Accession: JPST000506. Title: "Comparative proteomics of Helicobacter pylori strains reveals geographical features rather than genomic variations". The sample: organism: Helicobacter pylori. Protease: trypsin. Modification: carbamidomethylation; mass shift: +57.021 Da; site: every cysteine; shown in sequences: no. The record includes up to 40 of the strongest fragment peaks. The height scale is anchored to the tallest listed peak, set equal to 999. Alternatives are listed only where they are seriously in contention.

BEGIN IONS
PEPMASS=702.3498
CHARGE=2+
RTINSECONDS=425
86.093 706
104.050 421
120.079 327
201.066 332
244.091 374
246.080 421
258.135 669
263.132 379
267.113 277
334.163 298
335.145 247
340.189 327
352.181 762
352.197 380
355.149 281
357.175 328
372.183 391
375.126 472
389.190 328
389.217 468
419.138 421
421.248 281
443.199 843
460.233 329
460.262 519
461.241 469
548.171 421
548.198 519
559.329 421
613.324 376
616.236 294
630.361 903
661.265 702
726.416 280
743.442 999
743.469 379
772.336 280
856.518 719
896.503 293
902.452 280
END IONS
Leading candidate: (ac)-MMNEIIAVANQK (0.99)
Modifications: acetylation on the N-terminus; Formula: C59H102N16O19S2; Monoisotopic mass: 1402.6949 Da; Precursor mass error: -7.0 ppm; Explained intensity: 36%; Bond coverage: 6 of 11; Measured neutral mass: 1402.685 Da
Fragment ions: imm M 104.050; int. NEI 357.175; y3-NH3 372.183; y3 389.217; b3 419.138; y5 559.329; y6-NH3 613.324; y6 630.361; b5 661.265; y7-NH3 726.416; y7 743.442; y8 856.518